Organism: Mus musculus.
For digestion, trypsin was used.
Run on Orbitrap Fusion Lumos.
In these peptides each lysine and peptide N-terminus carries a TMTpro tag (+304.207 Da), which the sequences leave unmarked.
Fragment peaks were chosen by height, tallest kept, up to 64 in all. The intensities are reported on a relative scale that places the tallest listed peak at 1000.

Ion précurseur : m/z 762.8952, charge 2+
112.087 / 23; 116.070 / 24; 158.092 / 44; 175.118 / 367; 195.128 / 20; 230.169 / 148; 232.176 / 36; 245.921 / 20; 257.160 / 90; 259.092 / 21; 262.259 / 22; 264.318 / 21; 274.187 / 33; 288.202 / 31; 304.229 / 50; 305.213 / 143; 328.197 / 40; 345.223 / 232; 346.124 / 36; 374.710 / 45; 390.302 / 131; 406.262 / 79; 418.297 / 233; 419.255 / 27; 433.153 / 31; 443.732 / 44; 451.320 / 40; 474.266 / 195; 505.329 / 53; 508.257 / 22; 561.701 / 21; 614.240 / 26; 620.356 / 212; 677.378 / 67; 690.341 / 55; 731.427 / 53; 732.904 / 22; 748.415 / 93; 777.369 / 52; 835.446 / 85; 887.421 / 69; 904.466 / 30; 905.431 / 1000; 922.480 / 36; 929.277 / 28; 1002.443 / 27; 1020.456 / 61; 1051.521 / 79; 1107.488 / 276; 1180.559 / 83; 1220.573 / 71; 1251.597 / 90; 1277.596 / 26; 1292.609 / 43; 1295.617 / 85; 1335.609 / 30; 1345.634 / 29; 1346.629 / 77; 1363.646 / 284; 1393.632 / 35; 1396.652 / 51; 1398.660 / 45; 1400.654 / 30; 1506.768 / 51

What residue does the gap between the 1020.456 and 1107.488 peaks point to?
Subtraction gives 87.032, which matches the residue mass of serine (S) (87.032).

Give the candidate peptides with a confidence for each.
LSDGASSEEAVR, 99%

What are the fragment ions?
- 112.09: imm(R-NH3)
- 158.09: y1-NH3
- 175.12: y1
- 257.16: y2-NH3
- 259.09: internal-EE
- 274.19: y2
- 305.21: intact tag
- 328.20: y3-NH3
- 345.22: y3
- 346.12: internal-SEE
- 390.30: a1
- 418.30: b1
- 433.15: internal-SSEE
- 474.27: y4
- 505.33: b2
- 620.36: b3
- 677.38: b4
- 690.34: y6
- 748.42: b5
- 777.37: y7
- 835.45: b6
- 887.42: y9-H2O
- 904.47: b7-H2O
- 905.43: y9
- 922.48: b7
- 1002.44: y10-H2O
- 1020.46: y10
- 1051.52: b8
- 1107.49: y11
- 1180.56: b9
- 1251.60: b10

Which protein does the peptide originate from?
Superkiller complex protein 3 (Skic3, F8VPK0), residues 363 to 374; number of other genes with the same peptide: 1.

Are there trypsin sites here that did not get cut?
No.

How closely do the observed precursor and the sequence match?
Against the calculated m/z of 762.8949, the error is +0.4 ppm.

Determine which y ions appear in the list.
y1, y2, y3, y4, y6, y7, y9, y10 and y11.